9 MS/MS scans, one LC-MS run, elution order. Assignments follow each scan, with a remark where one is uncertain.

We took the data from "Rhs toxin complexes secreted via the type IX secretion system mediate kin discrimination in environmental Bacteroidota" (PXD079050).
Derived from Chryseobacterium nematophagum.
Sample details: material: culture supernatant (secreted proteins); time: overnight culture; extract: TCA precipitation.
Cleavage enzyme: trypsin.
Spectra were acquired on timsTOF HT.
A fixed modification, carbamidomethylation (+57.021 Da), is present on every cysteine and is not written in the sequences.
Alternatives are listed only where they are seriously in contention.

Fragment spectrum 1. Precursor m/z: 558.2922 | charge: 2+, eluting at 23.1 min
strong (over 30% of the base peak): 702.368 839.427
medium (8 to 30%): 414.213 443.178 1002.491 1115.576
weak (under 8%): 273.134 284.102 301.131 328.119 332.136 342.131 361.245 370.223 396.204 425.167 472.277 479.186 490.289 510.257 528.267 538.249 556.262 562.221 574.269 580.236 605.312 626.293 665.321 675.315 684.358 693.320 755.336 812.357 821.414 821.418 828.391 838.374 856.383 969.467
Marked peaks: internal-YH-CO at 273.13, internal-YH at 301.13, internal-PDE at 342.13, y3 at 361.25, b3-H2O at 396.20, b3 at 414.21, internal-PDET at 443.18, y4-H2O at 472.28, internal-HPDE at 479.19, y4 at 490.29, internal-PDETL at 556.26, y5 at 605.31, b5 at 626.29, y6-H2O at 684.36, y6 at 702.37, b6 at 755.34, y7-H2O at 821.41, a7 at 828.39, b7-H2O at 838.37, y7 at 839.43, b7 at 856.38, b8 at 969.47, y8 at 1002.49, p at 1115.58
Candidate sequences:
- IYHPDETLK	99%
Molecular formula: C51H78N12O16
Backbone bonds with an ion: 8 of 8
Source protein: Uncharacterized protein (D1631_02955, A0A3M7LFL7)
Residues: 7-15
Neutral mass: 1114.570 Da

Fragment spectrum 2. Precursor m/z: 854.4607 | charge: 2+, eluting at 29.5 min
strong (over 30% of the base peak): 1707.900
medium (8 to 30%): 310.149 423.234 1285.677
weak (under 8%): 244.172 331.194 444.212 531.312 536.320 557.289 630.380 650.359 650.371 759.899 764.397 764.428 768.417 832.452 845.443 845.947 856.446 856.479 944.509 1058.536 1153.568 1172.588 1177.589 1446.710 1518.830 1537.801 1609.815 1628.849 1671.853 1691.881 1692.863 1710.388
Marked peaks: b3 at 310.15, y3 at 331.19, b4 at 423.23, y5 at 531.31, b5 at 536.32, y6 at 630.38, b6 at 650.36, y14-NH3++ at 759.90, b7 at 764.40, y14++ at 768.42, p-H2O++ at 845.44, p-NH3++ at 845.95, y8-NH3 at 856.45, y9 at 944.51, y10 at 1058.54, y11 at 1172.59, b11 at 1177.59, y12 at 1285.68, b14-H2O at 1446.71, p at 1707.90
Candidate sequences:
- TAHIINNANEVSLSPK	99%
Molecular formula: C73H122N22O25
Backbone bonds with an ion: 9 of 15
Source protein: DUF2891 domain-containing protein (D1632_09125, A0A3M7LAI5)
Residues: 47-62
Neutral mass: 1706.907 Da

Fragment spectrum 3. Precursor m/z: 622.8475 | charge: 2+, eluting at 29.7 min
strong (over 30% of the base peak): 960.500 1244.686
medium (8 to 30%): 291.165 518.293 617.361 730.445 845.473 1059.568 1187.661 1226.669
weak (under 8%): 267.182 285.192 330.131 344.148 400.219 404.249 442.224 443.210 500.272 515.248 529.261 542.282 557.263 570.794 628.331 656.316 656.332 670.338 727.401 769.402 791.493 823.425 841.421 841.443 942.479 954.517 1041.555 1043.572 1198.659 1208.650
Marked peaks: b3-H2O at 267.18, b3 at 285.19, y3 at 291.17, internal-VDD at 330.13, b4 at 400.22, y4 at 404.25, internal-VDDL at 443.21, b5 at 515.25, y5 at 518.29, y6 at 617.36, b6 at 628.33, b7 at 727.40, y7 at 730.45, b8-H2O at 823.43, b8 at 841.44, y8 at 845.47, b9 at 954.52, y9 at 960.50, b10 at 1041.56, y10 at 1059.57, y11 at 1187.66, p at 1244.69
Candidate sequences:
- GKVDDLVNISGK	99%
Molecular formula: C53H93N15O19
Backbone bonds with an ion: 10 of 11
Source protein: Glutamine--fructose-6-phosphate aminotransferase [isomerizing] (glmS, A0A3M7L8C3)
Residues: 50-61
Neutral mass: 1243.680 Da

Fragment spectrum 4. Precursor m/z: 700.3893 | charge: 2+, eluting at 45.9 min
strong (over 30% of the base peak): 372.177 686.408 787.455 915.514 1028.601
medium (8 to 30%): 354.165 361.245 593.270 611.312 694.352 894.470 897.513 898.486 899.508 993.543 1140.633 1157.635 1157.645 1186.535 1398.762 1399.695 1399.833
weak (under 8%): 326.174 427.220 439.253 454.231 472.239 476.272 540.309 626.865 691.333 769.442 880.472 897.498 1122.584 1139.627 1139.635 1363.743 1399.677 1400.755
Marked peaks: internal-PLD at 326.17, b3-H2O at 354.17, y3 at 361.25, b3 at 372.18, internal-TPLD at 427.22, internal-EIQT at 472.24, y4 at 476.27, y11-H2O++ at 626.87, y6 at 686.41, y7-H2O at 769.44, y7 at 787.46, y8-H2O at 897.50, y8-NH3 at 898.49, y8 at 915.51, y9 at 1028.60, y10-H2O at 1139.63, y10-H2O M+1 at 1140.63, y10 at 1157.65
Candidate sequences:
- EIEIQTPLDTIK	99%
Molecular formula: C62H106N14O22
Backbone bonds with an ion: 7 of 11
Source protein: Uracil phosphoribosyltransferase (D1632_05970, A0A3M7LDV5)
Residues: 55-66
Neutral mass: 1398.764 Da
Apparently also in the isolation window: IYEVSLGELYGR, 2+, precursor 699.87. Ions: y6 at 694.35, y8 at 894.47, y9 at 993.54, y10 at 1122.58

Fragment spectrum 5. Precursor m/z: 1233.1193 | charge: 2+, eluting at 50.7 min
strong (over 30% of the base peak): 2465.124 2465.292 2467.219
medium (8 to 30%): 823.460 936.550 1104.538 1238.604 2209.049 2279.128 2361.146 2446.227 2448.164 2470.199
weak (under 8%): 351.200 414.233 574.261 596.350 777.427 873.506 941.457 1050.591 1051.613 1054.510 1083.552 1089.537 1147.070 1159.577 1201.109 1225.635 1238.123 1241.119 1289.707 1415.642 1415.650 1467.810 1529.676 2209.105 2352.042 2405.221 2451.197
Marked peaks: b6 at 596.35, b8 at 823.46, b9 at 936.55, b10 at 1050.59, y20++ at 1104.54, p-CH4SO++ at 1201.11, b13 at 1289.71, y13 at 1415.64, y14 at 1529.68
Candidate sequences:
- VASPQLNIINPAAGM(ox)MVYDTTSR	45%
- VASPQLNIINPAAGMM(ox)VYDTTSR	45%
Same sequence; the site is what is uncertain.
Neutral mass: 2464.224 Da

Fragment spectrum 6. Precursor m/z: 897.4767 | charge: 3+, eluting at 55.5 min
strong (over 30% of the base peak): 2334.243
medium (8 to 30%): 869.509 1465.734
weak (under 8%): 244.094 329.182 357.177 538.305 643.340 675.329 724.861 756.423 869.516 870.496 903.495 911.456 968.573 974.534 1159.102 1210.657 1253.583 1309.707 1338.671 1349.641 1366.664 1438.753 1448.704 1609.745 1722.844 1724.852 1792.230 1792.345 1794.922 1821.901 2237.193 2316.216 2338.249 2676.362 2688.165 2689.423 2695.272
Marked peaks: b3 at 244.09, a4 at 329.18, b4 at 357.18, internal-PPMLV at 538.31, y8 at 869.51, b17++ at 911.46, y9 at 968.57, y21-NH3++ at 1159.10, b15 at 1609.75, b16 at 1722.84, b17 at 1821.90, y20 at 2237.19, y21-H2O at 2316.22, y21 at 2334.24
Candidate sequences:
- DAGIPPMLVKDENDNLVPLVDLQGK	90%
Molecular formula: C118H196N30O39S
Backbone bonds with an ion: 6 of 24
Source protein: Isoleucine--tRNA ligase (ileS, A0A3M7LEV7)
Residues: 373-397
Neutral mass: 2689.408 Da
Apparently also in the isolation window: IKNEVDNAVLNVMDSAAFINGPEVK, 3+, precursor 896.46. Ions: y6 at 643.34, y7 at 756.42, y8 at 903.50, y9 at 974.53, b12 at 1309.71

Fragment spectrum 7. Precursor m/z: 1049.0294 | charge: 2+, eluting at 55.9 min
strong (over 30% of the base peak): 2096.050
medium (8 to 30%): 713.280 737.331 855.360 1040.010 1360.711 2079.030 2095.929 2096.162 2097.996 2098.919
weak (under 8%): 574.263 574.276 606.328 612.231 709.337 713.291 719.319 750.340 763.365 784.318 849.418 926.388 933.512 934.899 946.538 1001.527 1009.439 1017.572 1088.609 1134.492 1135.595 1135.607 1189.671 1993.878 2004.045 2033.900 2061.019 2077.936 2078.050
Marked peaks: b6 at 574.26, y5 at 606.33, a7 at 709.34, b7-H2O at 719.32, b7 at 737.33, y9 at 946.54, b10 at 1009.44, y10 at 1017.57, p-H2O++ at 1040.01, y11 at 1088.61, b12-NH3 at 1134.49, y12 at 1189.67, y14 at 1360.71
Candidate sequences:
- GANSMLYGNTAAGGIINMITK	90%
Molecular formula: C89H149N25O29S2
Backbone bonds with an ion: 7 of 20
Neutral mass: 2096.044 Da

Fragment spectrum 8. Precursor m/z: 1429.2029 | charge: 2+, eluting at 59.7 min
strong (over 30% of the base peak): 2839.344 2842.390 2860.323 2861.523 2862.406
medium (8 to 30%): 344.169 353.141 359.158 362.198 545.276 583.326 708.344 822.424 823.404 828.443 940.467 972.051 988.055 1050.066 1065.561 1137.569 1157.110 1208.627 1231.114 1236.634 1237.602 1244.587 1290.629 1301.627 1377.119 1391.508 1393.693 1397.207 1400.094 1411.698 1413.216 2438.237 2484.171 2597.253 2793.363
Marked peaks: y9 at 1065.56, b11 at 1137.57, b12 at 1236.63, p-CH4SO++ at 1397.21, y23 at 2484.17, y24 at 2597.25
Candidate sequences:
- LFLGSSTGNM(ox)LVDNPETLENIFSNTK	60%
Neutral mass: 2856.391 Da

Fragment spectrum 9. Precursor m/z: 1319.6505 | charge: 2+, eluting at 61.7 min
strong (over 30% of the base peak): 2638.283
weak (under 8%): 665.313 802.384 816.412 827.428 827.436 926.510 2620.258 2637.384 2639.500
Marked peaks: y5 at 665.31, y6 at 802.38, p at 2638.28
Candidate sequences:
- FLLADNSEFPEDLFVVHTEYPR	60%
Neutral mass: 2637.286 Da